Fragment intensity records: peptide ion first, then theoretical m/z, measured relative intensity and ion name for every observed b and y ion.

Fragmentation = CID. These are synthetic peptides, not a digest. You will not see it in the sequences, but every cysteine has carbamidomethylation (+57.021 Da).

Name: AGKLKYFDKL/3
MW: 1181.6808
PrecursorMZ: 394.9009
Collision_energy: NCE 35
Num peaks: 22
129.066 37 b2
132.102 14 y1
185.626 9 b4^2+
249.674 23 b5^2+
257.161 3 b3
260.197 17 y2
331.205 46 b6^2+
343.181 63 y5^2+
370.245 29 b4
375.224 37 y3
404.739 9 b7^2+
407.229 6 y6^2+
462.253 43 b8^2+
463.771 54 y7^2+
498.340 34 b5
522.292 46 y4
526.300 77 b9^2+
527.818 37 y8^2+
556.329 100 y9^2+
685.356 11 y5
813.451 3 y6
923.499 6 b8

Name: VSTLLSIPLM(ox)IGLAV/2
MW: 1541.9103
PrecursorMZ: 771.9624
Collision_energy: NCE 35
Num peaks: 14
401.239 1 b4
472.313 1 y5
514.324 6 b5
601.356 4 b6
619.348 2 y6
714.440 31 b7
732.432 2 y7
829.485 100 y8
942.569 7 y9
1029.601 8 y10
1071.612 2 b10
1142.685 2 y11
1184.696 1 b11
1241.717 2 b12

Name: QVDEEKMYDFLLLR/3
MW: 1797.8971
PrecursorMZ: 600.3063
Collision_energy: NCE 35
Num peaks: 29
175.119 4 y1
228.134 5 b2
257.689 3 y4^2+
288.203 24 y2
331.223 10 y5^2+
388.737 3 y6^2+
401.287 99 y3
470.269 8 y7^2+
472.204 2 b4
512.226 3 b8^2+
514.371 64 y4
535.789 15 y8^2+
569.740 7 b9^2+
599.836 3 y9^2+
601.246 1 b5
643.274 5 b10^2+
661.440 63 y5
664.358 35 y10^2+
699.816 5 b11^2+
729.341 15 b6
756.358 3 b12^2+
776.466 47 y6
786.392 100 y12^2+
812.900 1 b13^2+
835.927 3 y13^2+
860.382 1 b7
939.530 32 y7
1023.445 1 b8
1070.570 9 y8

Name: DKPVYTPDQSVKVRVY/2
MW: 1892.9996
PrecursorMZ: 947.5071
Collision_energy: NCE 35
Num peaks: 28
437.251 6 y3
440.250 2 b4
536.319 4 y4
595.830 3 y10^2+
603.314 3 b5
646.354 2 y11^2+
664.414 7 y5
704.361 6 b6
727.886 7 y12^2+
763.482 2 y6
777.420 2 y13^2+
801.414 2 b7
807.436 4 b14^2+
825.946 100 y14^2+
850.515 4 y7
856.970 8 b15^2+
889.994 47 y15^2+
916.441 13 b8
978.573 25 y8
1093.600 2 y9
1190.653 59 y10
1230.600 3 b11
1291.700 27 y11
1358.695 2 b12
1454.764 18 y12
1457.763 3 b13
1553.832 3 y13
1650.885 5 y14

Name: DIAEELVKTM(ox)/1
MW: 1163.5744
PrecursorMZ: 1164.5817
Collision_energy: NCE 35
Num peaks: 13
395.196 17 y3
429.198 2 b4
494.264 10 y4
558.241 11 b5
607.348 5 y5
671.325 47 b6
736.391 6 y6
770.393 61 b7
865.434 3 y7
898.488 6 b8
936.471 7 y8
999.536 100 b9
1049.555 27 y9